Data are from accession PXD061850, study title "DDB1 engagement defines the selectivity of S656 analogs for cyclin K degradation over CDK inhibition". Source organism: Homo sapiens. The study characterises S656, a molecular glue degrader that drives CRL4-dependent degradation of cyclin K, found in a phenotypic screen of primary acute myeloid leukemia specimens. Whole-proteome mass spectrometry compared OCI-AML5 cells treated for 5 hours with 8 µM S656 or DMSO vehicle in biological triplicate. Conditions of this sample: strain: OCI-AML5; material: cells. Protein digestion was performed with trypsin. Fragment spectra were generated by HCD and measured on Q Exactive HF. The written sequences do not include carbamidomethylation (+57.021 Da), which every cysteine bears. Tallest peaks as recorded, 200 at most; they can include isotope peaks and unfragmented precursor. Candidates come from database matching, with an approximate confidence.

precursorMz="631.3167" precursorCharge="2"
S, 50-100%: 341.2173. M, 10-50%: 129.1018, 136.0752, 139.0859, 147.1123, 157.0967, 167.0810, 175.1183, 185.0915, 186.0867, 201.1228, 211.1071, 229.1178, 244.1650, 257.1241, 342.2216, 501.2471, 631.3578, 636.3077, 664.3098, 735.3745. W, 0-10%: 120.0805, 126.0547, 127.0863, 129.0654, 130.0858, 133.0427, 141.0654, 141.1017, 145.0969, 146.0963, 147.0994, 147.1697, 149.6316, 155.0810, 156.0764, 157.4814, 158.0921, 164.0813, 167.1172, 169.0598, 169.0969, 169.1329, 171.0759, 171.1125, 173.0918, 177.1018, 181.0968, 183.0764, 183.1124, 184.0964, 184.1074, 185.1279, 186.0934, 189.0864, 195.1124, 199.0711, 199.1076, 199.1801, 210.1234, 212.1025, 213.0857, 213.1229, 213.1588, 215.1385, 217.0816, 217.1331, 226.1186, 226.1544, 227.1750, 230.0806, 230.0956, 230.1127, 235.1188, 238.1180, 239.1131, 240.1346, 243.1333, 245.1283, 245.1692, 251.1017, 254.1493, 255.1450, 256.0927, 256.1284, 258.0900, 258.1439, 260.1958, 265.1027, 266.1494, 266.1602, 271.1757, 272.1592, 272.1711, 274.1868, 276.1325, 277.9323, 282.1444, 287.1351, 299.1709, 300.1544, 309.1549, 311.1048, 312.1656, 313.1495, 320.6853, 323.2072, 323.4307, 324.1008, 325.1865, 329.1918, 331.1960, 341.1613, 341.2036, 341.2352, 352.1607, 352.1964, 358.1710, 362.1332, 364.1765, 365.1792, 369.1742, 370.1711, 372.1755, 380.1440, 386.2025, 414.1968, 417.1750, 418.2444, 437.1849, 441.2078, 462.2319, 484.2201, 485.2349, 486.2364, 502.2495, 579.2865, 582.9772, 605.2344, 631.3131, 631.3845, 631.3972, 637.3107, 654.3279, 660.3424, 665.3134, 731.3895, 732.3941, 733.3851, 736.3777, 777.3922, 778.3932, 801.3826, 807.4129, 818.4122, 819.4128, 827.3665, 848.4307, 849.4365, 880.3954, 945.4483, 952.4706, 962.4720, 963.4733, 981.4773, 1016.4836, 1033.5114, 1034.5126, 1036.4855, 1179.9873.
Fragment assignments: [(147.1123, "y(1)"), (244.1650, "y(2)"), (341.2173, "y(3)"), (501.2471, "y(4)"), (664.3098, "y(5)"), (777.3922, "y(6)"), (848.4307, "y(7)"), (962.4720, "y(8)"), (1033.5114, "y(9)"), (229.1178, "b(2)"), (300.1544, "b(3)"), (414.1968, "b(4)"), (485.2349, "b(5)"), (129.1018, "y(1)-H2O"), (130.0858, "y(1)-NH3"), (226.1544, "y(2)-H2O"), (323.2072, "y(3)-H2O"), (484.2201, "y(4)-NH3"), (945.4483, "y(8)-NH3"), (1016.4836, "y(9)-NH3"), (211.1071, "b(2)-H2O"), (282.1444, "b(3)-H2O"), (201.1228, "a(2)"), (272.1592, "a(3)"), (386.2025, "a(4)"), (631.3131, "p^2"), (145.0969, "int TA-CO"), (155.0810, "int TA-H2O"), (158.0921, "int AN-CO"), (167.1172, "int PP-CO"), (173.0918, "int TA"), (185.1279, "int AI"), (186.0867, "int AN"), (195.1124, "int PP"), (230.0956, "int CP-CO"), (257.1241, "int ANA"), (258.0900, "int CP"), (287.1351, "int TAN"), (299.1709, "int NAI"), (324.1008, "int YC"), (358.1710, "int TANA"), (437.1849, "int IYC"), (462.2319, "int NAIY"), (133.0427, "imm. C(cam)"), (136.0752, "imm. Y"), (245.1692, "y(2) M+1"), (342.2216, "y(3) M+1"), (486.2364, "b(5) M+1"), (502.2495, "y(4) M+1"), (665.3134, "y(5) M+1"), (778.3932, "y(6) M+1"), (849.4365, "y(7) M+1"), (963.4733, "y(8) M+1"), (1034.5126, "y(9) M+1")]
Likeliest peptide: [Delta:H(2)C(2)]-TTANAIYCPPK
ID confidence: 85%
Calculated mass: 1260.6173 Da
Error: +1.3 ppm
Matched intensity: 51%
Cleavages seen: 9 of 10
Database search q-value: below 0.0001
Neutral mass: 1260.619 Da
Residues whose order the peaks leave open: T1-T2